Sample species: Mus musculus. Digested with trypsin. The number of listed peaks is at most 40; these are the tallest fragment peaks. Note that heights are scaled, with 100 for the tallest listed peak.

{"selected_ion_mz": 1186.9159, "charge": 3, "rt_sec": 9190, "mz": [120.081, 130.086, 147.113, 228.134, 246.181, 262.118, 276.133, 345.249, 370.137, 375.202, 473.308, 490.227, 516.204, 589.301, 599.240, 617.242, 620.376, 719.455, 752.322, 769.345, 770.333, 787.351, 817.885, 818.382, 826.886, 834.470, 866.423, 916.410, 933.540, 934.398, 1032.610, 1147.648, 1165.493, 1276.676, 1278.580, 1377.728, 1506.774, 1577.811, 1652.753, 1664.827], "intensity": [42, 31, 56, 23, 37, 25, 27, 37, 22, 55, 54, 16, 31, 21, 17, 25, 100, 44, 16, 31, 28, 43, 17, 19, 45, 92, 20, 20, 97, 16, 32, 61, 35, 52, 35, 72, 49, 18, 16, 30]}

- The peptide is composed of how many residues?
  It contains 32 residues.

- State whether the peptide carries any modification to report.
  Yes, list carbamidomethylation on C10.

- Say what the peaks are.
  147.11 y1 +K, 246.18 y2 +V, 345.25 y3 +V, 473.31 y4 +Q, 620.38 y5 +F, 834.47 y7 +DV, 933.54 y8 +V, 1032.61 y9 +V, 1147.65 y10 +D, 1276.68 y11 +E, 1377.73 y12 +T, 1506.77 y13 +E, 1577.81 y14 +A, 1664.83 y15 +S, 516.20 b5, 787.35 b8 +TGL, 1165.49 b11 +FC[+57.0215]A, 1278.58 b12 +L, 1652.75 b15 +FNL, 130.09 y1-NH3, 370.14 b4-H2O, 599.24 b6-H2O, 769.35 b8-H2O, 770.33 b8-NH3, 916.41 b9-H2O, 228.13 internal NL, 262.12 internal FN, 276.13 internal FQ, 375.20 internal LFN, 490.23 internal DVFQ, 120.08 imm(F)

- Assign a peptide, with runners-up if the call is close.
  1) DGSQQTGLFC[+57.0215]ALFNLLESAETEDVVDVFQVVK (confidence 99%)

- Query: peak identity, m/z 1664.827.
  The signal at m/z 1664.827 is annotated y15: the last 15 residues (SAETEDVVDVFQVVK), charge 1+.